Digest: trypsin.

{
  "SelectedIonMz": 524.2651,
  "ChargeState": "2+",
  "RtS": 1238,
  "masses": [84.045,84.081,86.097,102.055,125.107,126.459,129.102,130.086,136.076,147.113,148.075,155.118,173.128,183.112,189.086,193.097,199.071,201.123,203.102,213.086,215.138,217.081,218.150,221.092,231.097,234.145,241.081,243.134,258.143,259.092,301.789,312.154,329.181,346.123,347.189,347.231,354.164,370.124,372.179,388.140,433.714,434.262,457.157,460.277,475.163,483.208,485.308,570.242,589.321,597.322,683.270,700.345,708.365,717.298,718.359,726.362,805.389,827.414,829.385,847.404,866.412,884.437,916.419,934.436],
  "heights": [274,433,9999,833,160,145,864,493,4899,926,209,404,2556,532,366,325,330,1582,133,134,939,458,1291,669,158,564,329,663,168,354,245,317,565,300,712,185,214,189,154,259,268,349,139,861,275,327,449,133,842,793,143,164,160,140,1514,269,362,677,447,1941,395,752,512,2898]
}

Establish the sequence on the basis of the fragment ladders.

The 2+ precursor ion, m/z 524.2651, has neutral mass 1046.516 Da.

y series, read from the C-terminus, starting from water plus a proton (19.018):
y1 147.113: +128.095 = K
y2 218.150: +71.037 = A
y3 347.189: +129.039 = E
y4 460.277: +113.088 = L/I
y5 589.321: +129.044 = E
y6 718.359: +129.038 = E
y7 847.404: +129.045 = E
y8 934.436: +87.032 = S
From the final y ion to the full peptide (MH+): 113.09 = L/I

Record: peptide LSEEELEAK, matched; mass 1046.513 Da, calculated. These steps cannot tell L from I.

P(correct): 99%
Ion assignments:
| m/z | ion |
|---|---|
| 84.045 | imm E-18 |
| 84.081 | imm K-17 |
| 86.097 | imm L/I |
| 102.055 | imm E |
| 129.102 | y1-18 |
| 130.086 | y1-17 |
| 147.113 | y1 |
| 173.128 | a2 |
| 183.112 | b2-18 |
| 189.086 | int. SE-28 |
| 199.071 | int. SE-18 |
| 201.123 | b2 |
| 215.138 | int. EL-28 |
| 217.081 | int. SE |
| 218.150 | y2 |
| 231.097 | int. EE-28 |
| 241.081 | int. EE-18 |
| 243.134 | int. EL |
| 259.092 | int. EE |
| 312.154 | b3-18 |
| 329.181 | y3-18 |
| 346.123 | int. SEE |
| 347.189 | y3 |
| 354.164 | int. EEL-18 |
| 372.179 | int. EEL |
| 460.277 | y4 |
| 475.163 | int. SEEE |
| 570.242 | b5-18 |
| 589.321 | y5 |
| 700.345 | y6-18 |
| 718.359 | y6 |
| 847.404 | y7 |
| 916.419 | y8-18 |
| 934.436 | y8 |